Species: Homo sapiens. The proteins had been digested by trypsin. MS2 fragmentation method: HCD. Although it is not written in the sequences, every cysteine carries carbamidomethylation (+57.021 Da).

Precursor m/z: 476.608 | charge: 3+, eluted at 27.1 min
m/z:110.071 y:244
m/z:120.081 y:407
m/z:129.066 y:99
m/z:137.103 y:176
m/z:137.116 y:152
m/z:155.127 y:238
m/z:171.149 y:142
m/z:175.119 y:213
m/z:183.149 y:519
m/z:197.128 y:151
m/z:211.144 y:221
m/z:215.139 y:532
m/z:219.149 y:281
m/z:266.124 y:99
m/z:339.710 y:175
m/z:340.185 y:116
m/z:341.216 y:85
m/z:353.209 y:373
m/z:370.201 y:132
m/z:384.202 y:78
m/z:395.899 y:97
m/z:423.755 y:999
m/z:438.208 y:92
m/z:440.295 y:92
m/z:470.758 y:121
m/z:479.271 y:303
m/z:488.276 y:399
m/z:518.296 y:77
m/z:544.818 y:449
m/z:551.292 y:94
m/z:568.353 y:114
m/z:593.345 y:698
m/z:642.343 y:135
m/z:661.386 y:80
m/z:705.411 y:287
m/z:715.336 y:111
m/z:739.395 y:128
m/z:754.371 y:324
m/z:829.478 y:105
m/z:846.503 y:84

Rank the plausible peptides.
EIPIEPAPHLRR
Confidence in the match: 99%

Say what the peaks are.
y7^2 423.755
y10^2 593.345
a2 215.139
IP-CO internal 183.149
y9^2 544.818
y8^2 488.276
y8-H2O^2 479.271
immonium H 110.071
IP internal 211.144
y1 175.119
y5^2 339.710
b3 340.185
y7-NH3 829.478
y10^3 395.899
y7 846.503
y5-NH3 661.386